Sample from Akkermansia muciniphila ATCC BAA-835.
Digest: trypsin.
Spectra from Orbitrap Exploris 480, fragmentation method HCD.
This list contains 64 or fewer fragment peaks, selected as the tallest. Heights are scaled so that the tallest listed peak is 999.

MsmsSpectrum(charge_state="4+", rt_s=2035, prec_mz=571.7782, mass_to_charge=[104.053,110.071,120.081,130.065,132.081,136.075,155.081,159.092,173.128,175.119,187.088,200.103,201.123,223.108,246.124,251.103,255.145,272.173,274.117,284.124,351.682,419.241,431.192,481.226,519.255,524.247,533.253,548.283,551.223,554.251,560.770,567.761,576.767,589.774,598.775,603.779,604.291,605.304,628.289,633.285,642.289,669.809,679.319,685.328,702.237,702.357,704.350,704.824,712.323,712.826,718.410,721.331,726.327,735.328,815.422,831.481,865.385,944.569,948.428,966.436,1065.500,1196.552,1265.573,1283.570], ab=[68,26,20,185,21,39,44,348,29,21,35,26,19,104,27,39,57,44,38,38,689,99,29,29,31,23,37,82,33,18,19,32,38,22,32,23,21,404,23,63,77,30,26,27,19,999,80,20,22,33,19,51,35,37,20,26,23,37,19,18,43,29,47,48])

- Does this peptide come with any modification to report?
  Nope.

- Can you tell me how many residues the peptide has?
  19 residues.

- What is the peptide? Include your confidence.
  SYYHKGETVMSWLPGEFPR (99%)

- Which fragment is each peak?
  702.357: y6
351.682: y6++
605.304: y5
159.092: immonium W
223.108: a2
419.241: y3
548.283: y4
642.289: b11++
104.053: immonium M
633.285: b11-H2O++
255.145: y2-NH3
1283.570: b11
1265.573: b11-H2O
155.081: internal PG
272.173: y2
1065.500: b9
251.103: b2
136.075: immonium Y
284.124: internal PGE
274.117: internal SW
735.328: b12++
533.253: b9++
726.327: b12-H2O++
551.223: b4
598.775: b10++
173.128: internal TV-CO
1196.552: b10
431.192: internal PGEF
685.328: y6-NH3
246.124: internal SW-CO
679.319: b5
110.071: immonium H
865.385: b7
524.247: b9-H2O++
589.774: b10-H2O++
175.119: y1
120.081: immonium F
201.123: internal TV
948.428: b8-H2O
966.436: b8

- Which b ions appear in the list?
  b2, b4, b5, b7, b8, b9, b10, b11 and b12.

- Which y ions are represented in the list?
  y1, y2, y3, y4, y5 and y6.

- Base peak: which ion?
  The peak at m/z 702.357 belongs to y6, i.e. the last 6 residues (PGEFPR), charge 1+.

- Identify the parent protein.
  beta-N-acetylhexosaminidase (Amuc_1032, B2UQX3), residues 335 to 353.